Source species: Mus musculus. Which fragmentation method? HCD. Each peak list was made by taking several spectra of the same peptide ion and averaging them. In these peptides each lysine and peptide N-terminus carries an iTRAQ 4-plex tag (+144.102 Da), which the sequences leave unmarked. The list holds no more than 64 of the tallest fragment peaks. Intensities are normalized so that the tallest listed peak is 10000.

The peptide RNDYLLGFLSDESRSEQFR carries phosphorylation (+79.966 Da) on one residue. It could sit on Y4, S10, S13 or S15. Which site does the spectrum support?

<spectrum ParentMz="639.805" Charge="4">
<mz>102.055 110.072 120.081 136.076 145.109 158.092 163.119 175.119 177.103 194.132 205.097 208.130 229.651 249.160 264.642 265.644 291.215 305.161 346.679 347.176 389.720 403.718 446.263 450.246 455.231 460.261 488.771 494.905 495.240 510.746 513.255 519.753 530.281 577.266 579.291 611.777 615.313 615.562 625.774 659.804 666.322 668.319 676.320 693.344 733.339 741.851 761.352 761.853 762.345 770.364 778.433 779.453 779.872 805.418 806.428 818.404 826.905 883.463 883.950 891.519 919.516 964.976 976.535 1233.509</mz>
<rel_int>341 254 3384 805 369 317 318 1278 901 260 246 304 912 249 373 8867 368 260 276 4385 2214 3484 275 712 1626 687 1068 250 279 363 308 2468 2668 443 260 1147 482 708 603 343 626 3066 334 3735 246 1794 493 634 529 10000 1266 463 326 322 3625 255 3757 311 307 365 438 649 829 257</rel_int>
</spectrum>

Judged by y7^2 at 455.231, y8^2 at 519.753 and y9^2 at 577.266, the fit is to S10 and not to S13. Putting the modification on S10 matches y7^2 at 455.231, y8^2 at 519.753 and y5 at 666.322; putting it on S15 does not. The fragment evidence, b4^2 at 347.176, b5^2 at 403.718 and b5 at 806.428, agrees with S10 but not with Y4. The modification is located at S10, i.e. RNDYLLGFLS[Phospho]DESRSEQFR.

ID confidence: high, 95%
Interpreted peaks: 102.055 Imm-E, 120.081 Imm-F, 136.076 Imm-Y, 145.109 cleaved tag, 158.092 y1-NH3, 175.119 y1, 177.103 internal GF-CO, 205.097 internal GF, 208.130 b2^2, 265.644 b3^2, 305.161 y2-NH3, 347.176 b4^2, 403.718 b5^2, 450.246 y3, 455.231 y7^2, 460.261 b6^2, 488.771 b7^2, 510.746 y8-H2O^2, 513.255 b3-NH3, 519.753 y8^2, 530.281 b3, 577.266 y9^2, 579.291 y4, 611.777 y10-H3PO4^2, 615.313 precursor-H3PO4^4, 615.562 precursor-H3PO4^4 isotope, 666.322 y5, 668.319 y11-H3PO4^2, 676.320 y16^3, 693.344 b4, 741.851 y12-H3PO4^2, 770.364 y13-H3PO4^2, 778.433 a5, 806.428 b5, 826.905 y14-H3PO4^2, 891.519 a6, 919.516 b6, 964.976 y16-H3PO4^2, 976.535 b7